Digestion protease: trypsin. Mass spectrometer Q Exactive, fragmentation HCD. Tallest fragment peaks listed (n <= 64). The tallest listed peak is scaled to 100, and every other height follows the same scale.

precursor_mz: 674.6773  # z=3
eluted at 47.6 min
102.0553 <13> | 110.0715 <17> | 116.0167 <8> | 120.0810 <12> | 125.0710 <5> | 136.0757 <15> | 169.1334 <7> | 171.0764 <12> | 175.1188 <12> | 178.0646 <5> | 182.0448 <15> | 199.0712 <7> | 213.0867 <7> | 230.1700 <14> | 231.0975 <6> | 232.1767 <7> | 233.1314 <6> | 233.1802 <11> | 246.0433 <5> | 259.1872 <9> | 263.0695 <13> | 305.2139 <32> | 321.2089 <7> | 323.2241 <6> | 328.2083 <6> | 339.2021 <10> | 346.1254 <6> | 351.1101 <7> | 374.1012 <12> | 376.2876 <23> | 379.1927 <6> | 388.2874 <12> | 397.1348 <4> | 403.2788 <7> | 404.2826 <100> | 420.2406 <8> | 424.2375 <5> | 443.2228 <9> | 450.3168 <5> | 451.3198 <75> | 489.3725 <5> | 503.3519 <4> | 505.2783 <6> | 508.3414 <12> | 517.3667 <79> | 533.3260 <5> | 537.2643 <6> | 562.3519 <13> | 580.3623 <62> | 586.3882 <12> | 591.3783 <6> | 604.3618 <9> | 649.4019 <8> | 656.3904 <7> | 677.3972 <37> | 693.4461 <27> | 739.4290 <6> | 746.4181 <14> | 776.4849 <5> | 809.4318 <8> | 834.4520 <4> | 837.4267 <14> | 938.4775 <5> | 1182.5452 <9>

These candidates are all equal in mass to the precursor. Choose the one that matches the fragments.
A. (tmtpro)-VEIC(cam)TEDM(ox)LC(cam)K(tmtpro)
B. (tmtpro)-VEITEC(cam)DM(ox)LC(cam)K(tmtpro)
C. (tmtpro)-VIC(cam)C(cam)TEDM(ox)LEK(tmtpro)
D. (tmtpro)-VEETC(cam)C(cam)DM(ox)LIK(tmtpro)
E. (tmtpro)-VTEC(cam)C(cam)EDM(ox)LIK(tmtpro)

Choose C, (tmtpro)-VIC(cam)C(cam)TEDM(ox)LEK(tmtpro). Compare the matched b and y ions: 3 for A, 3 for B, 9 for C, 3 for D and 2 for E.

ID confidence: 0.99
Fragment ions: 102.0553 -> imm(E), 213.0867 -> internal TE-H2O, 231.0975 -> internal TE, 263.0695 -> internal DM(ox), 305.2139 -> whole tag, 346.1254 -> internal TED, 376.2876 -> a1+, 404.2826 -> b1+, 451.3198 -> y1+, 489.3725 -> a2+, 517.3667 -> b2+, 562.3519 -> y2-H2O+, 580.3623 -> y2+, 649.4019 -> a3+, 677.3972 -> b3+, 693.4461 -> y3+, 776.4849 -> y4-CH4SO+, 809.4318 -> a4+, 837.4267 -> b4+, 938.4775 -> b5+, 1182.5452 -> b7+